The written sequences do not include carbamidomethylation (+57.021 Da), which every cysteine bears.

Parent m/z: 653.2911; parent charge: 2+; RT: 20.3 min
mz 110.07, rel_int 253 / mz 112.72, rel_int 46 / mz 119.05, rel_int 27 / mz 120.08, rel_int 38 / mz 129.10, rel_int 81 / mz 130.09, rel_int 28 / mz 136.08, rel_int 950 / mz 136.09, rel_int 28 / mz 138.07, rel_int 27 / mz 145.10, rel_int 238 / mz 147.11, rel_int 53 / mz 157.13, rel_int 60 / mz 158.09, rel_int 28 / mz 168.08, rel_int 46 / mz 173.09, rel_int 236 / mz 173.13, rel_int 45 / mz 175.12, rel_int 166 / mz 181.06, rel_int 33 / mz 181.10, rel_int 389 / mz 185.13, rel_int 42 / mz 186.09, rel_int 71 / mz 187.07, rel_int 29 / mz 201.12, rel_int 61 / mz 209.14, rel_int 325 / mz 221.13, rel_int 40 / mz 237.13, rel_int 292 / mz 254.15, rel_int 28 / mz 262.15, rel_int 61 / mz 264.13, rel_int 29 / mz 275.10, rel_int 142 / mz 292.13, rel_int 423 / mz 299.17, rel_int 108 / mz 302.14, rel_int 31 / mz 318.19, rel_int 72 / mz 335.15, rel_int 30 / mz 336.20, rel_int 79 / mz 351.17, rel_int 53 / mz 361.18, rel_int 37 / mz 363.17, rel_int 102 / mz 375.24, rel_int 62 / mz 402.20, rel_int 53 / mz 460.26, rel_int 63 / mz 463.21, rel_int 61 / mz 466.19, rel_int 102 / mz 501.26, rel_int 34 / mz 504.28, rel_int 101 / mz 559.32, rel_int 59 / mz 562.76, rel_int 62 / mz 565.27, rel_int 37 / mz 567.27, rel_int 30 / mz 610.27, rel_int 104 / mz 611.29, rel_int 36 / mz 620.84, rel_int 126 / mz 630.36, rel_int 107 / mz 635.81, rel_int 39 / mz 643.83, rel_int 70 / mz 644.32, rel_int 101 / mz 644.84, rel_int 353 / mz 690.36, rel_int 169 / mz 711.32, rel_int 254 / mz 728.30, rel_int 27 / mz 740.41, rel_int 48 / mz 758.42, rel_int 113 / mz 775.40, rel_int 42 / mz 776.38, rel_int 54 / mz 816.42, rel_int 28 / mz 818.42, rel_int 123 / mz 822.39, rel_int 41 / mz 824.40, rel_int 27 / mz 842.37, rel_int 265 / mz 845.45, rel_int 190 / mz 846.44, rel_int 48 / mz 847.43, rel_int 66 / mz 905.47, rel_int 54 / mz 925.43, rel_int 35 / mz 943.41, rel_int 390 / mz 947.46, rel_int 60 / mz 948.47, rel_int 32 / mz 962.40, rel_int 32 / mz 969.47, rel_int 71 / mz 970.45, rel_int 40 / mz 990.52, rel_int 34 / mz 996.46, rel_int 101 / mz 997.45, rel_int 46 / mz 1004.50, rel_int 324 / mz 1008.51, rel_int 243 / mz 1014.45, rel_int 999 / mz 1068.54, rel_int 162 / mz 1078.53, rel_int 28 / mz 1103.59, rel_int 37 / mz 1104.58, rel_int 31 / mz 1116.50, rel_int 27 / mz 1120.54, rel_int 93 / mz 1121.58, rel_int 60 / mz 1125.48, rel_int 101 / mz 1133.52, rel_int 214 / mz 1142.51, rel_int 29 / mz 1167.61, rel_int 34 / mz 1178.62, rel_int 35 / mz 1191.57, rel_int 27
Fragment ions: [(120.08, "F immonium"), (136.08, "Y immonium"), (158.09, "y1-NH3"), (175.12, "y1"), (264.13, "a2"), (275.10, "b2-NH3"), (292.13, "b2"), (335.15, "y2"), (363.17, "b3"), (463.21, "y3"), (562.76, "y9-H2O(2+)"), (610.27, "y4"), (711.32, "y5"), (842.37, "y6"), (943.41, "y7"), (1014.45, "y8"), (1125.48, "y9-NH3"), (1142.51, "y9")]
Shortlist:
* YQATMTFQCR (confidence 99%)
PTMs: only the fixed ones
Precursor mass error: +2.7 ppm
Bond coverage: 9 of 9
Observed mass: 1304.568 Da

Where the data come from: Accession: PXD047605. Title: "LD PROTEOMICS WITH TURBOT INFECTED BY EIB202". Sample origin: Scophthalmus maximus. The sample: material: liver lipid droplets; time: 48 hours post-injection; treatment: PBS injection (control). Peptides were produced with trypsin as the protease. Spectra from Q Exactive HF, fragmentation method HCD.